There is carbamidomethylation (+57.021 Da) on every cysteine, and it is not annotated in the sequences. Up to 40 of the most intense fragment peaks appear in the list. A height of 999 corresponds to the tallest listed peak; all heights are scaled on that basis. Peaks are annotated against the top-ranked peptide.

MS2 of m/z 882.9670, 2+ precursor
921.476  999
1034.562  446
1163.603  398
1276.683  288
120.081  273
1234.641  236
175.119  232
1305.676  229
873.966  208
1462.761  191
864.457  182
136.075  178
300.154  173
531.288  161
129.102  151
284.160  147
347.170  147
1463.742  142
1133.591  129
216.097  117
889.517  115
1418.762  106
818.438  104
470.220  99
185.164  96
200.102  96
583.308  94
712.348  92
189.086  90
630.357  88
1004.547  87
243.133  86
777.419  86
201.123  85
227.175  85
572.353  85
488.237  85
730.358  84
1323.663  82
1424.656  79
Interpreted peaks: 175.12: y1 +R | 572.35: y5 | 889.52: y8 +GFL | 1004.55: y9 +D | 1133.59: y10 +E | 1234.64: y11 +T | 1305.68: y12 +A | 1418.76: y13 +L | 200.10: b2 +QA | 347.17: b3 +F | 531.29: b5 +LA | 1462.76: b14 | 873.97: parent-H2O++ | 120.08: imm. F
First choice: QAFLATEDGFLGLVQR
Confidence: 0.99
Runners-up: none found
Mods: none | Share of listed intensity explained: 33% | Cleavages seen: 10 of 15 | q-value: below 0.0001 | Order taken from the database: Q1-A2, G9-L11, G12-V14
Likely also present: TSLGELEIGSFVNLER (2+), giving 189.09: b2 | 488.24: b5 | 630.36: y5 | 730.36: b7 | 777.42: y6 | 864.46: y7 | 921.48: y8 | 1034.56: y9 | 1163.60: y10 | 1276.68: y11

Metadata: The sample derives from Marchantia polymorpha. Sample conditions: run type: fraction series; material: thallus with rhizoids; pooled conditions: Tak-1, Tak-2, Mpfer-1, Mpmri-1; extract: strong cation exchange fractionation; fraction: SCX fraction 8. Digestion protease: trypsin. Measured on Q Exactive Plus (HCD).